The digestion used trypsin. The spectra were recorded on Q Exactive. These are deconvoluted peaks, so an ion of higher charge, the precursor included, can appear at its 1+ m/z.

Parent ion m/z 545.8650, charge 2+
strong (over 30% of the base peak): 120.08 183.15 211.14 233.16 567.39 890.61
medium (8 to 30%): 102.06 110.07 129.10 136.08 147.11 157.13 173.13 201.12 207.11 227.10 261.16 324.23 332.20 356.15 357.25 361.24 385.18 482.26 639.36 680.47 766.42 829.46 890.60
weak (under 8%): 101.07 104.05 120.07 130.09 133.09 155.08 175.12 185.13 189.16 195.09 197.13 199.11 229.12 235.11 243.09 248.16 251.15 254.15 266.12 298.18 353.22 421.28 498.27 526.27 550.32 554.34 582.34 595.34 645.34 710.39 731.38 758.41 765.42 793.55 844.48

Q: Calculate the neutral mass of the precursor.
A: Computed: 1089.715 Da. Method: (m/z − 1.00728) × 2.

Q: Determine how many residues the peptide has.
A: A total of 10 residues.

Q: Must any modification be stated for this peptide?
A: No.

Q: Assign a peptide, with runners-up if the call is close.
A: LSPLLPLPLK (secure)

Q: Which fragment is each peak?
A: y1-H2O = 129.10, y1-NH3 = 130.09, y1 = 147.11, a2 = 173.13, b2 = 201.12, b3 = 298.18, internal PLL = 324.23, y3 = 357.25, internal PLLP = 421.28, y5 = 567.39, y6 = 680.47, y7 = 793.55, y8 = 890.61

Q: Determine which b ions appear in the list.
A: b2 and b3.

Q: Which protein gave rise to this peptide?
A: Actinodin2 (and2, A9JRX1), residues 180 to 189.

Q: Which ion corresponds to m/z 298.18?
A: At m/z 298.18 the ion is b3, which denotes the first 3 residues (LSP), charge 1+.